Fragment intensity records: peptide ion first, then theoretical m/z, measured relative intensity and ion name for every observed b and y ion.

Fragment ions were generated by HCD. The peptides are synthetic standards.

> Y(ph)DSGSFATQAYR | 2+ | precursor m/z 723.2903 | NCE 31
-----
175.119 2000 y1
338.182 2300 y2
359.064 2400 b2
409.219 3201 y3
428.719 200 y7(2+)
446.096 1600 b3
503.117 200 b4
537.278 3501 y4
590.149 400 b5
601.775 700 y11(2+)
638.326 7798 y5
709.363 10000 y6
737.218 300 b6
808.255 300 b7
856.431 7500 y7
943.463 4500 y8
1000.485 5400 y9
1087.517 4199 y10
1202.544 600 y11
-----

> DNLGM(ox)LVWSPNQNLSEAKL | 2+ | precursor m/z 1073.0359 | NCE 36
-----
132.102 400 y1
230.077 8799 b2
260.197 4900 y2
331.234 4099 y3
343.161 3701 b3
400.183 7998 b4
460.277 1100 y4
547.218 8398 b5
547.309 5200 y5
660.302 5698 b6
759.371 3000 b7
774.436 2900 y7
902.494 1500 y8
945.450 1000 b8
1015.522 700 y18(2+)
1016.537 1899 y9
1032.482 900 b9
1113.590 10000 y10
1200.622 9399 y11
1386.701 6201 y12
1485.770 1100 y13
-----

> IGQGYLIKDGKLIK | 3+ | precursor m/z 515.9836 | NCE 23
-----
147.113 200 y1
171.113 1100 b2
299.171 400 b3
401.263 100 y7(2+)
514.347 100 y9(2+)
595.879 200 y10(2+)
624.390 2000 y11(2+)
643.877 200 b12(2+)
673.424 100 y6
688.419 3000 y12(2+)
700.419 200 b13(2+)
716.930 10000 y13(2+)
-----

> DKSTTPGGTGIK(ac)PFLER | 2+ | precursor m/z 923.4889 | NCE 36
-----
175.119 700 y1
244.129 1100 b2
304.162 200 y2
331.161 500 b3
533.257 200 b5
657.364 700 y12(2+)
661.367 2100 y5
831.472 900 y6
944.556 200 y7
1001.578 1200 y8
1102.625 200 y9
1159.647 500 y10
1216.668 1300 y11
1313.721 10000 y12
1414.769 900 y13
1515.817 700 y14
1602.849 600 y15
-----